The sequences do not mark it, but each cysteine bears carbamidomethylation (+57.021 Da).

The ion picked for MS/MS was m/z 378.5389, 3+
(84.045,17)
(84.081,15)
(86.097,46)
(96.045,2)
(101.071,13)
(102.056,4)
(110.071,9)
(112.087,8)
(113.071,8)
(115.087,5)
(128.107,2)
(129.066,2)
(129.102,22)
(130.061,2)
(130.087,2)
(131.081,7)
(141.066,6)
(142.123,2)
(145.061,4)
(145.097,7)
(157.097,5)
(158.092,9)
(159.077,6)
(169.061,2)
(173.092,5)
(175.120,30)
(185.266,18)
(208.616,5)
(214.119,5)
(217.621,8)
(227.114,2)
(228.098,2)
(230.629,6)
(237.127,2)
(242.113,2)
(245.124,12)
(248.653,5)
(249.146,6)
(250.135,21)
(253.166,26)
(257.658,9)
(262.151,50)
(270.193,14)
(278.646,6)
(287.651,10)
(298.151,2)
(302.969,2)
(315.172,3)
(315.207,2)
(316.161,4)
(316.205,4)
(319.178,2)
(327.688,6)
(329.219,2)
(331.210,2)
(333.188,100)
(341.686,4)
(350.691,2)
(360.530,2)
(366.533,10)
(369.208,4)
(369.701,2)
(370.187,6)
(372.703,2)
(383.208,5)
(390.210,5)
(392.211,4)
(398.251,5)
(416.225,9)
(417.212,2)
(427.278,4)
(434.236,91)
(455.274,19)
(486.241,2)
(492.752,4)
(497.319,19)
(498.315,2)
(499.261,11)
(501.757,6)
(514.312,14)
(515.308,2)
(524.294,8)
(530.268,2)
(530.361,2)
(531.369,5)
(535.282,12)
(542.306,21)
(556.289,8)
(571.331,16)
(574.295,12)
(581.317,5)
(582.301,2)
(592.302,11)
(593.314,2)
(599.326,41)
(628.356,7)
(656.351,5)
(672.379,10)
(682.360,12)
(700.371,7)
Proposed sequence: LRQGSGTTASR (99%)
PTMs: none; Chemical formula: C44H80N18O17; Error: -0.0 ppm; Matched intensity: 70%; Cleavages seen: 9 of 10; Protein match: Collagen alpha-1(XII) chain (COL12A1, Q99715); Neutral mass: 1132.595 Da
Annotation: 84.045 = imm Q-NH3, 86.097 = imm L/I, 101.071 = imm Q, 112.087 = imm R-NH3, 131.081 = GT-CO internal, 141.066 = GT-H2O internal, 145.061 = GS internal, 145.097 = TA-CO internal, 158.092 = y1-NH3+, 159.077 = GT internal, 173.092 = TA internal, 175.120 = y1+, 208.616 = y4-H2O++, 217.621 = y4++, 245.124 = y2-NH3+, 253.166 = b2-NH3+, 262.151 = y2+, 270.193 = b2+, 287.651 = y6-H2O++, 316.161 = y3-NH3+, 333.188 = y3+, 341.686 = b7-H2O++, 350.691 = b7++, 392.211 = b8-H2O++, 398.251 = b3+, 416.225 = y4-H2O+, 417.212 = y4-NH3+, 427.278 = a4+, 434.236 = y4+, 455.274 = b4+, 501.757 = y10-H2O++, 514.312 = a5+, 524.294 = b5-H2O+, 535.282 = y5+, 542.306 = b5+, 571.331 = a6+, 574.295 = y6-H2O+, 581.317 = b6-H2O+, 582.301 = b6-NH3+, 592.302 = y6+, 599.326 = b6+, 672.379 = a7+, 682.360 = b7-H2O+, 700.371 = b7+

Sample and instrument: Source species: Homo sapiens. Conditions of this sample: material: high-grade serous ovarian tumour tissue; clinical group: high-grade serous ovarian cancer. For digestion, trypsin was used. How were the ions fragmented? By HCD.